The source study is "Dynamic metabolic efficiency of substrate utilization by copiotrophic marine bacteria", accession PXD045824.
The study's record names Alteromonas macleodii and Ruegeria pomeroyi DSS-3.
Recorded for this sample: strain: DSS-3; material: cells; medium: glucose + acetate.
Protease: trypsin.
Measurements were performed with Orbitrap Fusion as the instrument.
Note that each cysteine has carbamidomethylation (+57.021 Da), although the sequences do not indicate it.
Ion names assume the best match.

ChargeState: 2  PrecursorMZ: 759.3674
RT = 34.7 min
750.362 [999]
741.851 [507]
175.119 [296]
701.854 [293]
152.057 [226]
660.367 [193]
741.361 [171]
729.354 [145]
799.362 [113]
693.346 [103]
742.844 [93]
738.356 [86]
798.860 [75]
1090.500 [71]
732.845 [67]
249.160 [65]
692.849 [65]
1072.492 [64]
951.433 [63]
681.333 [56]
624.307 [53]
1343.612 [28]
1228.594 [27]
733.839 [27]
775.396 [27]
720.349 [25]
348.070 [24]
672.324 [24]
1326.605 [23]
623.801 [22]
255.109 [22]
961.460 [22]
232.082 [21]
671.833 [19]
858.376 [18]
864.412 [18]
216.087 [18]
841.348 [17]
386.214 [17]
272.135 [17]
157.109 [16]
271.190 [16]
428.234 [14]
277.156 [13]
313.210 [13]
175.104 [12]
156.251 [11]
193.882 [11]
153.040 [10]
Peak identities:
ion	m/z
y1-H2O	157.109
y1	175.119
b2-NH3	255.109
b2	272.135
int. RR	313.210
b3	428.234
y11^2+	623.801
y6	660.367
b12^2+	672.324
y12-H2O^2+	692.849
y12-NH3^2+	693.346
y12^2+	701.854
parent-H2O^2+	750.362
y7	775.396
b7-NH3	841.348
b7	858.376
y9	961.460
y10-H2O	1072.492
y10	1090.500
y11-H2O	1228.594
b12-NH3	1326.605
b12	1343.612
Leading candidate: DRREGEDTAAIER
Probability correct: 0.99
Mods: none
Formula: C59H100N22O25
Calculated monoisotopic mass: 1516.7230 Da
Matched intensity: 55%
Bond coverage: 7 of 12
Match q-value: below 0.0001
Species: Ruegeria pomeroyi
Observed mass: 1516.720 Da
Stretches of unproven order: G5-E6, T8-E12